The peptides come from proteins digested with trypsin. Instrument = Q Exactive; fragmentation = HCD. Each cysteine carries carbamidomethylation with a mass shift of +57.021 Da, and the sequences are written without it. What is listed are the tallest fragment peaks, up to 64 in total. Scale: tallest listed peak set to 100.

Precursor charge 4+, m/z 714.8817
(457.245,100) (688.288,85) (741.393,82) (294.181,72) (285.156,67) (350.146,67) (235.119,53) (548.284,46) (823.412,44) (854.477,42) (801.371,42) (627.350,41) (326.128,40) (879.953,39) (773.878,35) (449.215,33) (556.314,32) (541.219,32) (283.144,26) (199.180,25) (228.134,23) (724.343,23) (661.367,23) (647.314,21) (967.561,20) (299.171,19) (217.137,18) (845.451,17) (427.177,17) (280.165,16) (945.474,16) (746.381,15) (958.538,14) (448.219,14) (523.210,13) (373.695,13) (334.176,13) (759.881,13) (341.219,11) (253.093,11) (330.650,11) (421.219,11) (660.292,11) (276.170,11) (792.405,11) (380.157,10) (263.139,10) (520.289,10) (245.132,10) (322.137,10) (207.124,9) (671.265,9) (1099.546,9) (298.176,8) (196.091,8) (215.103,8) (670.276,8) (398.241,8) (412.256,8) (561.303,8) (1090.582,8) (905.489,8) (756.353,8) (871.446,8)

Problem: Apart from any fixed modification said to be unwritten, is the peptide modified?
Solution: Modifications to report: none.

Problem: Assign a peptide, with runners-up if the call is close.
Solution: GHMTNFLPSIPHDVVLMLINAVYFK (confidence 99%)

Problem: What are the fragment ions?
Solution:
  207.124 int PH-CO
  215.103 int DV
  217.137 int LM-CO
  228.134 int IN
  235.119 int PH
  245.132 int LM
  253.093 int HD
  263.139 int VY
  276.170 y2-H2O
  280.165 int LPS-H2O
  285.156 int NAV
  294.181 y2
  298.176 int LPS
  299.171 int INA
  326.128 b3
  334.176 int AVY
  341.219 int LIN
  350.146 int PHD
  398.241 int INAV
  412.256 int LINA
  427.177 b4
  448.219 int NAVY
  449.215 int PHDV
  457.245 y3
  523.210 b5-H2O
  541.219 b5
  548.284 int PHDVV
  556.314 y4
  627.350 y5
  647.314 int PSIPHD
  660.292 a6
  661.367 int PHDVVL
  670.276 b6-H2O
  671.265 b6-NH3
  688.288 b6
  724.343 b13^2
  741.393 y6
  773.878 b14^2
  801.371 b7
  823.412 b15^2
  854.477 y7
  871.446 b16-NH3^2
  879.953 b16^2
  945.474 b17^2
  967.561 y8

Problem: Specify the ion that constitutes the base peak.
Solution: At m/z 457.245: y3, corresponding to the last 3 residues (YFK), charge 1+.

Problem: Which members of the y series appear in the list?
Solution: y2, y3, y4, y5, y6, y7 and y8.

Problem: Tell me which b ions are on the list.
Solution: b3, b4, b5, b6, b7, b13, b14, b15, b16 and b17.

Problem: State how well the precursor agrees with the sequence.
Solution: Referenced to the computed m/z of 714.8789, the error is +3.9 ppm.